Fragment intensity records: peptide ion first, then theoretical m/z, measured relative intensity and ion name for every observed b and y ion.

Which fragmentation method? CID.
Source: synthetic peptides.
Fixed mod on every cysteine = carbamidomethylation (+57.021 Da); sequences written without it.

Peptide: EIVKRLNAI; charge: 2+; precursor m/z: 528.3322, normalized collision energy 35
203.139 : 70 [y2] | 243.134 : 250 [b2] | 317.182 : 40 [y3] | 342.202 : 150 [b3] | 357.735 : 150 [y6++] | 370.245 : 40 [b6++] |
407.269 : 999 [y7++] | 427.266 : 170 [b7++] | 430.266 : 40 [y4] | 462.785 : 909 [b8++] | 463.811 : 549 [y8++] | 470.297 : 20 [b4] |
586.367 : 609 [y5] | 626.398 : 100 [b5] | 714.462 : 739 [y6] | 739.482 : 100 [b6] | 813.531 : 789 [y7] | 853.525 : 50 [b7] |
924.562 : 50 [b8] | 926.615 : 10 [y8]

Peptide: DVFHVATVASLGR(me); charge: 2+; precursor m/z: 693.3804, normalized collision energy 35
246.156 : 10 [y2] | 359.240 : 20 [y3] | 446.272 : 100 [y4] | 470.748 : 70 [b9++] | 499.230 : 320 [b4] | 512.799 : 300 [y10++] |
517.309 : 200 [y5] | 570.806 : 110 [b11++] | 586.333 : 240 [y11++] | 598.298 : 490 [b5] | 599.317 : 70 [b12++] | 616.378 : 110 [y6] |
635.867 : 70 [y12++] | 669.336 : 160 [b6] | 717.425 : 260 [y7] | 770.383 : 80 [b7] | 788.462 : 999 [y8] | 869.452 : 60 [b8] |
887.531 : 440 [y9] | 940.489 : 90 [b9] | 1024.590 : 80 [y10] | 1027.521 : 20 [b10] | 1171.658 : 20 [y11] | 1197.626 : 10 [b12]

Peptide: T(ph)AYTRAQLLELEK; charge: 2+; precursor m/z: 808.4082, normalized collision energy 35
276.155 : 20 [y2] | 389.239 : 130 [y3] | 518.282 : 100 [y4] | 550.327 : 10 [y9++] | 600.851 : 170 [y10++] | 614.292 : 20 [b10++] |
631.366 : 60 [y5] | 673.271 : 30 [b5] | 682.383 : 470 [y11++] | 717.901 : 999 [y12++] | 735.355 : 20 [b12++] | 744.308 : 90 [b6] |
872.366 : 50 [b7] | 943.546 : 50 [y8] | 985.450 : 30 [b8] | 1098.534 : 70 [b9] | 1099.647 : 30 [y9] | 1200.695 : 10 [y10] |
1227.577 : 70 [b10] | 1340.661 : 40 [b11] | 1469.704 : 50 [b12]

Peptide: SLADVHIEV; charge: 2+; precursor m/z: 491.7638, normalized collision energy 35
201.123 : 260 [b2] | 272.160 : 340 [b3] | 356.187 : 999 [y6++] | 387.187 : 70 [b4] | 391.706 : 649 [y7++] | 433.224 : 250 [b8++] |
486.256 : 20 [b5] | 596.340 : 60 [y5] | 711.367 : 749 [y6] | 782.404 : 290 [y7] | 865.441 : 10 [b8]

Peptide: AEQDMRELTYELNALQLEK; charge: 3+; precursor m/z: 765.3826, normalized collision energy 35
276.155 : 40 [y2] | 389.239 : 160 [y3] | 464.777 : 30 [y8++] | 487.224 : 20 [b8++] | 517.298 : 290 [y4] | 529.298 : 50 [y9++] |
537.748 : 60 [b9++] | 575.213 : 10 [b5] | 610.830 : 140 [y10++] | 619.280 : 60 [b10++] | 630.382 : 280 [y5] | 661.354 : 40 [y11++] |
683.801 : 440 [b11++] | 701.419 : 180 [y6] | 717.896 : 20 [y12++] | 731.314 : 120 [b6] | 740.343 : 320 [b12++] | 797.364 : 130 [b13++] |
815.462 : 420 [y7] | 832.883 : 539 [b14++] | 860.357 : 30 [b7] | 889.425 : 280 [b15++] | 928.546 : 180 [y8] | 953.454 : 330 [b16++] |
973.441 : 100 [b8] | 983.501 : 40 [y16++] | 1009.996 : 230 [b17++] | 1047.530 : 50 [y17++] | 1057.589 : 110 [y9] | 1074.488 : 999 [b9] |
1220.652 : 40 [y10] | 1237.552 : 50 [b10] | 1321.700 : 30 [y11] | 1366.594 : 40 [b11] | 1479.678 : 10 [b12]

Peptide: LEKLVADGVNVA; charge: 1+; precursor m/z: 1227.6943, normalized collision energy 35
484.313 : 10 [b4] | 583.381 : 70 [b5] | 645.320 : 30 [y7] | 654.419 : 100 [b6] | 744.389 : 20 [y8] | 769.445 : 320 [b7] |
826.467 : 40 [b8] | 857.473 : 20 [y9] | 925.535 : 390 [b9] | 985.568 : 80 [y10] | 1039.578 : 200 [b10] | 1138.647 : 999 [b11]